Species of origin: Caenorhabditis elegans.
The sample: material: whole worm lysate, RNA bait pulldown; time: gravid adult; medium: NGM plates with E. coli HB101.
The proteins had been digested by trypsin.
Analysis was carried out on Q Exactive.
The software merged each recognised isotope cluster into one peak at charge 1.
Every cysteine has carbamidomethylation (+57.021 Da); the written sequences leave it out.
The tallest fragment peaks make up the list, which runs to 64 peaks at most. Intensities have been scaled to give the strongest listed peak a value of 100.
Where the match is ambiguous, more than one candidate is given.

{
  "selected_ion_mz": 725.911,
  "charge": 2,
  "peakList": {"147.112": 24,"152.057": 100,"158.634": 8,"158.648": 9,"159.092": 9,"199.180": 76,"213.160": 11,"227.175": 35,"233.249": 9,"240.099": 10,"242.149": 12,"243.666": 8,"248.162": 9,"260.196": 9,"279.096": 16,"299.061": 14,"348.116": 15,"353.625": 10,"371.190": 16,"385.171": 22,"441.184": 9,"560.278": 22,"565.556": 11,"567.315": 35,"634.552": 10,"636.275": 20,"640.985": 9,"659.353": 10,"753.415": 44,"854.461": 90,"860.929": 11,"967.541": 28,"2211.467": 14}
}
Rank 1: LLEQLTSVGYVTK
Confidence: 0.99
Modified residues: none
Intensity explained: 50%
Bonds covered: 7 of 12
Source protein: glucosamine-phosphate N-acetyltransferase (gna-2, G5EC27)
Protein positions: 213-225
Organism: Caenorhabditis elegans
Peaks accounted for: 147.112 y1, 199.180 a2, 227.175 b2, 242.149 int(QL), 248.162 y2, 371.190 int(LEQ), 567.315 y5, 753.415 y7, 854.461 y8, 967.541 y9